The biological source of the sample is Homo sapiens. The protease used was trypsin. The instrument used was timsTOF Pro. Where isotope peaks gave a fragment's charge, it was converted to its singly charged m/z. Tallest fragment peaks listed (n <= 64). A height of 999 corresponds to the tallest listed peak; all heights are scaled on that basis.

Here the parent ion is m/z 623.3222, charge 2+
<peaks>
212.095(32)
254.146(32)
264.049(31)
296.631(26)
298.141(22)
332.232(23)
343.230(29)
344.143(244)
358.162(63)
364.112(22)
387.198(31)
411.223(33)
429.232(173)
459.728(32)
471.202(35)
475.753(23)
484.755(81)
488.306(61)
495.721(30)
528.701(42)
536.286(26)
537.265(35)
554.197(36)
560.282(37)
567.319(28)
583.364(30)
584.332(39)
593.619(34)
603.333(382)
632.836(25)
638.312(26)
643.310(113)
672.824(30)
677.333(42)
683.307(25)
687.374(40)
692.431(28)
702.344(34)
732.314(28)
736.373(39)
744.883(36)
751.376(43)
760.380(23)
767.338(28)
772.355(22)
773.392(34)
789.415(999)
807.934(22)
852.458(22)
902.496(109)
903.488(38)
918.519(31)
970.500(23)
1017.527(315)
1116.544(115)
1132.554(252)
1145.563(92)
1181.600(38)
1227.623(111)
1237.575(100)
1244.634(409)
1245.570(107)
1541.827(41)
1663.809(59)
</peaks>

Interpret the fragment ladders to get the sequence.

Precursor neutral mass is 1244.630 Da (m/z 623.3222, charge state 2+).

The y series is read from the C-terminus and starts from water plus a proton (19.018):
y? 488.306: +469.288 = a gap that this step does not resolve
y? 603.333: +115.027 = maybe D
y? 789.415: +186.082 = W
y? 902.496: +113.081 = L/I
y? 1017.527: +115.031 = D
y? 1132.554: +115.027 = D
Going from the last y ion to the whole peptide (MH+): 113.08 = L/I

b ladder, starting at 1.007 for a proton, read from the N-terminus:
b? 344.143: +343.136 = a gap that this step does not resolve
b? 643.310: +299.167 = maybe L/I + W; order not shown

Reading, N- to C-terminus: LDDLW[gap 115.027][gap 469.288] (unresolved stretches are given as masses). I and L are not distinguished.

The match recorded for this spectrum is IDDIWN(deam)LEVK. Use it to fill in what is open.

N(deam) weighs 115.027, for the gap of 115.027.
LEVK weighs 469.290, for the gap of 469.288.
Total: 1244.629 Da calculated, 1244.630 Da from the precursor.

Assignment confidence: almost certain, 99%
Peak annotations:
- 344.143: b3
- 358.162: int(N(deam)LE)
- 488.306: y4
- 603.333: y5
- 643.310: b5
- 789.415: y6
- 902.496: y7
- 1017.527: y8
- 1132.554: y9